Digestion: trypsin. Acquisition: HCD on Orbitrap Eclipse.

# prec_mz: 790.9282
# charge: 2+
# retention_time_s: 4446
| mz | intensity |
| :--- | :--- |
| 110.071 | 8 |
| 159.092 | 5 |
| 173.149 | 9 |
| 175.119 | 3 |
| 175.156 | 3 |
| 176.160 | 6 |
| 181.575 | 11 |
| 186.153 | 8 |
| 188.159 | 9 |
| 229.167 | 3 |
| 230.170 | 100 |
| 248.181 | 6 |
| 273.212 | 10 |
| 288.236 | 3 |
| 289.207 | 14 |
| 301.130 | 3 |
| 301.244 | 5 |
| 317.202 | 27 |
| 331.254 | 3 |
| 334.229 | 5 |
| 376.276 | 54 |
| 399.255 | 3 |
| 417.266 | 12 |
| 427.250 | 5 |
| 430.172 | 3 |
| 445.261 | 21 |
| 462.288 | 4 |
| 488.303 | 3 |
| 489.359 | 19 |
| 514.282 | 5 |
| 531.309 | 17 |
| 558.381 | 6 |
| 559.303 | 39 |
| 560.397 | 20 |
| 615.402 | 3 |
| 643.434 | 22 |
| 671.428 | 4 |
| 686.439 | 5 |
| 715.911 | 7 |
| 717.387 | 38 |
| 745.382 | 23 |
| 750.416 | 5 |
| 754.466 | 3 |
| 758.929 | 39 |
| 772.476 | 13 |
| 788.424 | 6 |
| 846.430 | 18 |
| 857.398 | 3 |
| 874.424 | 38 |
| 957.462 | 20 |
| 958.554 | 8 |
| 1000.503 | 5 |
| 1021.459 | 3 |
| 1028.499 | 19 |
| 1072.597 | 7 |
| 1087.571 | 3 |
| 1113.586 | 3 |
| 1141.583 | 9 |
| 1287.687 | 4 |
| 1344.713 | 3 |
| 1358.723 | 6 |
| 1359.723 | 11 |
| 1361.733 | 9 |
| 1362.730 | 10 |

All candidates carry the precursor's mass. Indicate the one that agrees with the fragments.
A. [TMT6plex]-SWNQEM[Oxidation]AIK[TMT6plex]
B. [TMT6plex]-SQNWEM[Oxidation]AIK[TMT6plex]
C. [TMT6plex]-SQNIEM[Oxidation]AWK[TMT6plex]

[TMT6plex]-SQNWEM[Oxidation]AIK[TMT6plex], listed as B.

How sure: very high, 99%
Fragment matches: 159.092 (immonium W), 230.170 (intact tag), 289.207 (a1), 317.202 (b1), 376.276 (y1), 417.266 (a2), 427.250 (b2-H2O), 430.172 (internal NWE), 445.261 (b2), 489.359 (y2), 531.309 (a3), 559.303 (b3), 560.397 (y3), 643.434 (y4-CH4SO), 717.387 (a4), 745.382 (b4), 758.929 (precursor-CH4SO 2+), 772.476 (y5-CH4SO), 846.430 (a5), 857.398 (b5-NH3), 874.424 (b5), 957.462 (b6-CH4SO), 958.554 (y6-CH4SO), 1021.459 (b6), 1028.499 (b7-CH4SO), 1072.597 (y7-CH4SO), 1141.583 (b8-CH4SO)